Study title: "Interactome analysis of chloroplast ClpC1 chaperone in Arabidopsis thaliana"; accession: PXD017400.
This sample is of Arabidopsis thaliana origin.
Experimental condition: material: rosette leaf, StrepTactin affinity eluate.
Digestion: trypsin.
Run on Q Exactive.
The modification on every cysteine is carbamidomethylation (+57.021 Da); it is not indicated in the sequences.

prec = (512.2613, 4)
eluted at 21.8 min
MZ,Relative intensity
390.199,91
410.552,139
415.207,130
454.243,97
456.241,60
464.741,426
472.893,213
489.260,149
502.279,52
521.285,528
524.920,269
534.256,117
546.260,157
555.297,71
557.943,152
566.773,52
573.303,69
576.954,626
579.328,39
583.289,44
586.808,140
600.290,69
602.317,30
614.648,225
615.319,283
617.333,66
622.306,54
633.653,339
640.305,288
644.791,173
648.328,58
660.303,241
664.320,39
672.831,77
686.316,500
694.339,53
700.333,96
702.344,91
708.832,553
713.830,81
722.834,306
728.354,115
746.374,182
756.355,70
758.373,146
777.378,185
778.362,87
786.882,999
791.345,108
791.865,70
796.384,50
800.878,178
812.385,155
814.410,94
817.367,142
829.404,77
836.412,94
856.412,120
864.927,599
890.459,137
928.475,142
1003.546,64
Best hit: FGLGVGVHNEEGRDEFRK (99%)
Molecular formula: C89H136N28O28; Matched intensity: 47%; Backbone bonds with an ion: 12 of 17; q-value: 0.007; Observed mass: 2045.016 Da; Residues whose order the peaks leave open: G12-R13, E15-K18
Annotation: y13++ at 786.882 | y15+++ at 576.954 | y15++ at 864.927 | y11++ at 708.832 | y17+++ at 633.653 | y10++ at 640.305 | y13+++ at 524.920 | y16+++ at 614.648 | y11+++ at 472.893 | y14+++ at 557.943 | y12++ at 758.373 | y7-NH3+ at 890.459 | y15-NH3++ at 856.412 | y7++ at 454.243 | y11-NH3++ at 700.333 | y14++ at 836.412 | y13-NH3++ at 778.362 | y5+ at 694.339 | y9++ at 583.289 | y4+ at 579.328